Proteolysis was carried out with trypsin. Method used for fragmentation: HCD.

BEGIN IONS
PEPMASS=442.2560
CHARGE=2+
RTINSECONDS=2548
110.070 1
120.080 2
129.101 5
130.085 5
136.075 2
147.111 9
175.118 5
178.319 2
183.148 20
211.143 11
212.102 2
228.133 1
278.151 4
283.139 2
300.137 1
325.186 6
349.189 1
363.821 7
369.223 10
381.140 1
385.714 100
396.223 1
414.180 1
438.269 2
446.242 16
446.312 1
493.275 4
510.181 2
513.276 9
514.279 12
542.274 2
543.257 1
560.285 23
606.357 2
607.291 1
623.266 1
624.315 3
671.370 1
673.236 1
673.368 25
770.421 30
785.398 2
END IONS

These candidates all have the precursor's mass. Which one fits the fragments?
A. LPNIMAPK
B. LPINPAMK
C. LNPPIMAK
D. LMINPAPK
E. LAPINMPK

The answer is B.

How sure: 99%
Ions assigned: 129.101 is y(1)-H2O, 130.085 is y(1)-NH3, 147.111 is y(1), 183.148 is a(2), 211.143 is b(2), 212.102 is internal-NP, 228.133 is internal-IN, 278.151 is y(2), 283.139 is internal-NPA, 300.137 is internal-PAM, 325.186 is internal-PIN, 349.189 is y(3), 385.714 is y(7)++, 396.223 is internal-INPA, 414.180 is internal-NPAM, 438.269 is b(4), 446.242 is y(4), 493.275 is internal-PINPA, 543.257 is y(5)-NH3, 560.285 is y(5), 606.357 is b(6), 624.315 is internal-PINPAM, 673.368 is y(6), 770.421 is y(7)